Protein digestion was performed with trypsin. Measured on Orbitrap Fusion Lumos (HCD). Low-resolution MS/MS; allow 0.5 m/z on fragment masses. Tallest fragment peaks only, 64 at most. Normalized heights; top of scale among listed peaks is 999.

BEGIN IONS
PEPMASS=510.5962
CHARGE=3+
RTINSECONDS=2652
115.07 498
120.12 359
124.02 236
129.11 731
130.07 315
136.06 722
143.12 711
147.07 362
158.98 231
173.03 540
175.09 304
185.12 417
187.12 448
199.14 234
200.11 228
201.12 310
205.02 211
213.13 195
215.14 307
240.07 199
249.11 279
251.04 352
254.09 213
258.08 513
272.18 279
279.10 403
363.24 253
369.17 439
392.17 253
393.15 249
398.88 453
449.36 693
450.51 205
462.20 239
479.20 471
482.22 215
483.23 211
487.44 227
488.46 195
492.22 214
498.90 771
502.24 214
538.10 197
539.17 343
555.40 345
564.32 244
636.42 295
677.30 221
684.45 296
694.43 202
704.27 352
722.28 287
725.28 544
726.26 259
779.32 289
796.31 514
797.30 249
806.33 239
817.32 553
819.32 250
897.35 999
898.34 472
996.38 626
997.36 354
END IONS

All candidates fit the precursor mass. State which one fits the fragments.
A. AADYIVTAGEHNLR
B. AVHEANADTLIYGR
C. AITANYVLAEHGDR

Candidate A: AADYIVTAGEHNLR.

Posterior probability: 0.99
Fragment matches: 175.09 (y1+), 539.17 (y4+), 725.28 (y6+), 363.24 (y6++), 796.31 (y7+), 398.88 (y7++), 897.35 (y8+), 449.36 (y8++), 996.38 (y9+), 498.90 (y9++), 555.40 (y10++), 694.43 (y12++), 143.12 (b2+), 258.08 (b3+), 779.32 (y7-NH3+), 240.07 (b3-H2O+), 115.07 (a2+), 136.06 (imm(Y)), 726.26 (y6+ M+1), 797.30 (y7+ M+1), 898.34 (y8+ M+1), 997.36 (y9+ M+1)